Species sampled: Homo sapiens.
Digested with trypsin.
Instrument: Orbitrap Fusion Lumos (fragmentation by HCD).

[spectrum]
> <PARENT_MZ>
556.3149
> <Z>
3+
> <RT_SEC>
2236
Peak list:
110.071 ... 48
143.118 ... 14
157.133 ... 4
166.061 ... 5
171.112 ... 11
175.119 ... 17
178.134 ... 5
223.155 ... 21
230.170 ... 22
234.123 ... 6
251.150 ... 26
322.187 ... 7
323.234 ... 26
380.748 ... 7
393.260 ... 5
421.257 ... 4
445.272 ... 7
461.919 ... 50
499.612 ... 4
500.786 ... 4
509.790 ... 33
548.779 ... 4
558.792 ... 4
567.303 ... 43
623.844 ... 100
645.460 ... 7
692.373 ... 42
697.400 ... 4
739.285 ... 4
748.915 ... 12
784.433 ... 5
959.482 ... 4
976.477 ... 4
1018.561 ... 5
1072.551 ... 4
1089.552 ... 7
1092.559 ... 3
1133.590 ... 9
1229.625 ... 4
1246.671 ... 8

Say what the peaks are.
y1 at 175.12 | y3 at 645.46 | y3^2 at 323.23 | y4^2 at 380.75 | y5^2 at 445.27 | y6^2 at 509.79 | y7 at 1133.59 | y7^2 at 567.30 | y8 at 1246.67 | y8^2 at 623.84 | y9^2 at 692.37 | y9^3 at 461.92 | y10^2 at 748.92 | y10^3 at 499.61 | y11^2 at 784.43 | b2 at 171.11 | b4 at 421.26 | y6-18^2 at 500.79 | y7-17^2 at 558.79 | a2 at 143.12 | a4 at 393.26 | internal-LH-28 at 223.16 | internal-LH at 251.15 | internal-ALH at 322.19 | imm H at 110.07 | tag ion at 230.17

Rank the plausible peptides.
VALHLDEEDK(+229.16)LR
Reliability: very high, 99%